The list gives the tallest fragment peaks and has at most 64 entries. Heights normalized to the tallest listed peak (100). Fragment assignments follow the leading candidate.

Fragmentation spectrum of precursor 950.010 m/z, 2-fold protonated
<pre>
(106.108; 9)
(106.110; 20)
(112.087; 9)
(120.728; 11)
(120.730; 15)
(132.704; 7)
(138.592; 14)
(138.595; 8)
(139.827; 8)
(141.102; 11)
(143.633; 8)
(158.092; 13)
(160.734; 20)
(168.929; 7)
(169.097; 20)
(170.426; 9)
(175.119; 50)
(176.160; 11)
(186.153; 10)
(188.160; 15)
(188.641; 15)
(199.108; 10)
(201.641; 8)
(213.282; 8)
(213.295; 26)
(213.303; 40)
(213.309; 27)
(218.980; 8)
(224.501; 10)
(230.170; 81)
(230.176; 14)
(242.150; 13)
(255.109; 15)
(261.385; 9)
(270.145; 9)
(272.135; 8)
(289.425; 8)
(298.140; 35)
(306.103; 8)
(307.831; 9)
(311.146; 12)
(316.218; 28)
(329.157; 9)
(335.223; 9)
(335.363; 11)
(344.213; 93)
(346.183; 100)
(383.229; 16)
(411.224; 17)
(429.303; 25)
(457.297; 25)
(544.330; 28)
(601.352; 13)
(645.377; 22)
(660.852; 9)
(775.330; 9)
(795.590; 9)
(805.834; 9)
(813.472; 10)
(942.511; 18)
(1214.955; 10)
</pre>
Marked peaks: y1 +R (175.119), y3 +GN (346.183), b1 +(+229.16)-N (344.213), b2 +L (457.297), b3 +S (544.330), b4 +T (645.377), b6 +PA (813.472), b7 +E (942.511), y1-NH3 (158.092), y2-NH3 (272.135), y3-NH3 (329.157), a1 (316.218), a2 (429.303), TPA internal (270.145), PAE internal (298.140), PAEL internal (411.224), immonium R-NH3 (112.087), intact tag (230.170)
Ranked matches:
1) (+229.16)-NLSTPAELQAAIDGNR | 0.99
Mods: a TMT 6/10/11-plex tag on the N-terminus | Matched intensity: 52% | Bonds covered: 8 of 15 | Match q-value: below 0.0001 | Precursor neutral mass: 1898.005 Da | Residues whose order the peaks leave open: P5-A6, L8-D13, G14-N15

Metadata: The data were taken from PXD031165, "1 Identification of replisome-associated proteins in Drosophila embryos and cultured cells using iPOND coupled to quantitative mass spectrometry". Species: Drosophila melanogaster. Conditions of this sample: material: whole embryos; time: 3-5 h after egg laying (post-MZT); extract: iPOND streptavidin pull-down of EdU-labelled nascent chromatin; multiplexed conditions: EdU pulse and thymidine chase replicates. Protease for the digest: trypsin. Dissociation method: HCD.